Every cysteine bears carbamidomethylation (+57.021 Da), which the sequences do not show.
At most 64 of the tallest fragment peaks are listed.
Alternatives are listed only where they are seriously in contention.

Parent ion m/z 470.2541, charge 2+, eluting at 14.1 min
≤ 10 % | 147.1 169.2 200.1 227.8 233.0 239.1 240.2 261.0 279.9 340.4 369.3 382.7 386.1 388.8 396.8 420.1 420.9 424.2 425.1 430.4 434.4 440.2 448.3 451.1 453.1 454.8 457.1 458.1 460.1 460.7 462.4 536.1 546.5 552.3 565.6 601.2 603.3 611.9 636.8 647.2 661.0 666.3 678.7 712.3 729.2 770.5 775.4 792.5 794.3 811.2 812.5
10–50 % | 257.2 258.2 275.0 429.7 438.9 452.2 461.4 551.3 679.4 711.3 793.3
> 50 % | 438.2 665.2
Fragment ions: 147.1 y1, 275.0 y2, 551.3 y4, 679.4 y5, 792.5 y6, 261.0 b2, 536.1 b4, 665.2 b5, 793.3 b6, 257.2 y2-H2O, 258.2 y2-NH3, 386.1 y3-H2O, 647.2 b5-H2O, 233.0 a2, 461.4 precursor-H2O^2, 552.3 y4 13C, 666.3 b5 13C, 794.3 b6 13C
Likeliest peptide: M[Oxidation]LKFEQK
Estimated probability: 99%
Other candidates: none in contention
Mods: oxidation on M1
Chemical formula: C42H70N10O12S
Precursor error: +4.4 ppm
Bonds covered: 6 of 6
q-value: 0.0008
From protein: trans-2-enoyl-CoA reductase (NAD(+)) (C8U37_11826, A0A2T5IEH6)
Neutral mass: 938.494 Da
Order not shown by the fragments: none

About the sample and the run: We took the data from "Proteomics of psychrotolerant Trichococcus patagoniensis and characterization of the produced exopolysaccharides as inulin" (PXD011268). The sample was prepared from Trichococcus patagoniensis. Protein digestion was performed with trypsin. Tandem mass spectra were obtained on LTQ Orbitrap by means of CID fragmentation. Expect fragment mass errors of up to 0.5 m/z.